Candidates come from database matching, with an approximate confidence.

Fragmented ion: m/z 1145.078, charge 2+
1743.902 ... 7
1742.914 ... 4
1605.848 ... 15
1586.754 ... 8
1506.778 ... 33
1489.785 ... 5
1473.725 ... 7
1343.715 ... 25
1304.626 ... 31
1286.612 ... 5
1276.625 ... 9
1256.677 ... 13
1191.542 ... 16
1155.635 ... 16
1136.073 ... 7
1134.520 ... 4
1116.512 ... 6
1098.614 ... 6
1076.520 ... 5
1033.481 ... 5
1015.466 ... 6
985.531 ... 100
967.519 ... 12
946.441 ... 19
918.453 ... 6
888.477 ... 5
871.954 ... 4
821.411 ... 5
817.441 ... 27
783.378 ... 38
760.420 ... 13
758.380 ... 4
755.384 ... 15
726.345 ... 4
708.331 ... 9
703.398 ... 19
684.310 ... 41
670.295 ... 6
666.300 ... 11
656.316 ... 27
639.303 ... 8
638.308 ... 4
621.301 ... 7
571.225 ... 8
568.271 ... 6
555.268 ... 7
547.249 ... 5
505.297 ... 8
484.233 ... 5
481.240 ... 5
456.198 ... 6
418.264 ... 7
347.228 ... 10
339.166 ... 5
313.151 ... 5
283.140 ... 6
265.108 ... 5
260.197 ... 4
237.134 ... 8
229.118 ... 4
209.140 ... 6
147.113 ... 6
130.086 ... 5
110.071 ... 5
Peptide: IDAGW[+3.9949]HVYSTGLPAGGPTSASIK
Estimated probability: 0.85
Close rivals: anything else (0.15)
Molecular formula: C102H157N27O33; Share of listed intensity explained: 85%; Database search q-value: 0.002; Neutral mass: 2288.141 Da; Residues the ladder does not order: I1-D2, A3-W5, P17-T18
Fragment ions:
985.531  y11
684.310  b6
783.378  b7
1506.778  y16
1304.626  b12
656.316  a6
817.441  y9
1343.715  y15
946.441  b8
703.398  y7
1155.635  y13
1191.542  b11
1605.848  y17
755.384  a7
1256.677  y14
760.420  y8
967.519  y11-H2O
666.300  b6-H2O
347.228  y3
1276.625  a12
237.134  int HV
505.297  y5
1586.754  b16
418.264  y4
1136.073  prec-H2O^2+
456.198  int AGW[+3.9949]H
283.140  int PAGG
147.113  y1
1098.614  y12
1116.512  b10-H2O
209.140  int HV-CO
1033.481  b9
130.086  y1-NH3
547.249  b5
888.477  y10
339.166  b4-H2O
110.071  immonium H
484.233  int GW[+3.9949]HV
313.151  int GGPT
1286.612  b12-H2O
481.240  int PAGGPT
229.118  b2
1742.914  y18
260.197  y2
1134.520  b10
871.954  y18^2+

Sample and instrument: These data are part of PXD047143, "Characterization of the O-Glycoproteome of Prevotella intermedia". The sample was obtained from Prevotella intermedia ATCC 25611 = DSM 20706. Sample conditions: strain: ATCC 25611. The peptides result from digestion with trypsin. The instrument in this experiment was Orbitrap Fusion Lumos.